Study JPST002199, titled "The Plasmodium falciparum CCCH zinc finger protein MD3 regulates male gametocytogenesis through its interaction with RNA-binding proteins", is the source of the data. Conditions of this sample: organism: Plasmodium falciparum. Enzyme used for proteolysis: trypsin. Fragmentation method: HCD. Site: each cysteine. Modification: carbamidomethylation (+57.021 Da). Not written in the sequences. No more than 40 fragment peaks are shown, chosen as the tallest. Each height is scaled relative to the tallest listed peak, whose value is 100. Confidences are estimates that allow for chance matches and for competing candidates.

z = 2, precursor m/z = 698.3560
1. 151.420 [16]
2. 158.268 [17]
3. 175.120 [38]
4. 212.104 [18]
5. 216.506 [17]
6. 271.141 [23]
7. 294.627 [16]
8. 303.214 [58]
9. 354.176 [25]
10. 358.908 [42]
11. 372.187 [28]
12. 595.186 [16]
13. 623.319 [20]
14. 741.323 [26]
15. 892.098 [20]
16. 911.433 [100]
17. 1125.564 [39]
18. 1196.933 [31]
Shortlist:
- AAQTIGICYDKR (confident, 99%)
Modified residues: only the fixed ones | Chemical formula: C59H98N18O19S | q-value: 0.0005 | Order not shown by the fragments: A1-Q3, G6-I7, C8-D10
Ions assigned:
1. 151.420 [16] <unassigned>
2. 158.268 [17] <unassigned>
3. 175.120 [38] <y1>
4. 212.104 [18] <unassigned>
5. 216.506 [17] <unassigned>
6. 271.141 [23] <b3>
7. 294.627 [16] <unassigned>
8. 303.214 [58] <y2>
9. 354.176 [25] <b4-18>
10. 358.908 [42] <unassigned>
11. 372.187 [28] <b4>
12. 595.186 [16] <unassigned>
13. 623.319 [20] <unassigned>
14. 741.323 [26] <y5>
15. 892.098 [20] <unassigned>
16. 911.433 [100] <y7>
17. 1125.564 [39] <y9>
18. 1196.933 [31] <unassigned>